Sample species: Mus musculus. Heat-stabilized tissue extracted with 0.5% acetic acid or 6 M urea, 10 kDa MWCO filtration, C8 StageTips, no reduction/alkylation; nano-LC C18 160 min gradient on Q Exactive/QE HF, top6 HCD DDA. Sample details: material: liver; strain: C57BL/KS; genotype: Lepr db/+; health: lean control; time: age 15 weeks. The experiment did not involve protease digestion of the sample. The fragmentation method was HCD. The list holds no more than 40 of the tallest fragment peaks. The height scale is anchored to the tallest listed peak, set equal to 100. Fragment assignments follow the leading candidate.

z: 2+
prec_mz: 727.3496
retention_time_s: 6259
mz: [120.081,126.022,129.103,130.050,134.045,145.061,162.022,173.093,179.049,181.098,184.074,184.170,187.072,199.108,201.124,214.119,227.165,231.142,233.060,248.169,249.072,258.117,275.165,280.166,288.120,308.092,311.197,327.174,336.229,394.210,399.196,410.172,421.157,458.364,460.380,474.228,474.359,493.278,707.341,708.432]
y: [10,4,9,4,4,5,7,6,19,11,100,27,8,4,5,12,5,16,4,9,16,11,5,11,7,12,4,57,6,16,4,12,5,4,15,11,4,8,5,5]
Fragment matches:
ion	m/z
imm F	120.08
y1	134.05
b2	214.12
y2	249.07
b4-H2O	394.21
y4	421.16
b5-H2O	493.28
Call: VNPTVFFDITADD
Confidence in the match: 0.90
Modifications: none
Theoretical neutral mass: 1452.6773 Da
Precursor error: +5.1 ppm
Intensity explained: 15%
Bond coverage: 4 of 12
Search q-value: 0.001
Residues the ladder does not order: V1-N2, P3-I9, T10-A11